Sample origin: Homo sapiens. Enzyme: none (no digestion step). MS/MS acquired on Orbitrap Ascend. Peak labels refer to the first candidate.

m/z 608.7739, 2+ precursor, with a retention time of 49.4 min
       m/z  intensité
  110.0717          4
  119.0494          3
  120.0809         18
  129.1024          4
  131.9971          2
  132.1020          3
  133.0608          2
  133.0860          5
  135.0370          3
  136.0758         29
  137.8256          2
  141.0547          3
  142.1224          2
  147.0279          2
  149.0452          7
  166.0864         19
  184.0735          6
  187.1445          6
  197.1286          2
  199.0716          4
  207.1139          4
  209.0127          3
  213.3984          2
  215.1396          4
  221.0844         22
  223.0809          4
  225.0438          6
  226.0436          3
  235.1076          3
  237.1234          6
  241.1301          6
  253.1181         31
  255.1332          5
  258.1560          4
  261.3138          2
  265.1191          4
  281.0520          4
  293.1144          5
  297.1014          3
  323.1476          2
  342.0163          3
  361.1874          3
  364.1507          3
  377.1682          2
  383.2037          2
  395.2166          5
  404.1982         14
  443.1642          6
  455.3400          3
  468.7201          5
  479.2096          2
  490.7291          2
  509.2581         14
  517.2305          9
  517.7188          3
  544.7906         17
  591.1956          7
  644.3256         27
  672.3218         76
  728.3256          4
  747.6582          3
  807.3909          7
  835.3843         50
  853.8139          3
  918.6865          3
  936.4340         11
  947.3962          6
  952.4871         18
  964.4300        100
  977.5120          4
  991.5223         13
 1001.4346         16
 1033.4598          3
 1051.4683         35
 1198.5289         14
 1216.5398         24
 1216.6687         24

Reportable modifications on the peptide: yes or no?
No, none.

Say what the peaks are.
110.0717 = immonium H | 120.0809 = immonium F | 136.0758 = immonium Y | 166.0864 = y1 | 235.1076 = y2-H2O | 241.1301 = b2-NH3 | 253.1181 = y2 | 255.1332 = b4(2+) | 258.1560 = b2 | 265.1191 = internal YE-CO | 293.1144 = internal YE | 364.1507 = y3-H2O | 395.2166 = b3 | 509.2581 = b4 | 517.2305 = b8-H2O(2+) | 517.7188 = b8-NH3(2+) | 644.3256 = a5 | 672.3218 = b5 | 807.3909 = a6 | 835.3843 = b6 | 936.4340 = a7 | 947.3962 = b7-NH3 | 964.4300 = b7 | 1033.4598 = b8-H2O | 1051.4683 = b8 | 1216.5398 = prec

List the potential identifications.
TRHNYYESF
Probability: 0.99
Could also be: none close

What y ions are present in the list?
y1 and y2.

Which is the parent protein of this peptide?
Bifunctional arginine demethylase and lysyl-hydroxylase JMJD6 (JMJD6, Q6NYC1), residues 27 to 35.

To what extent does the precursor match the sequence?
+1.9 ppm, based on a calculated m/z of 608.7727.

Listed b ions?
b2, b3, b4, b5, b6, b7 and b8.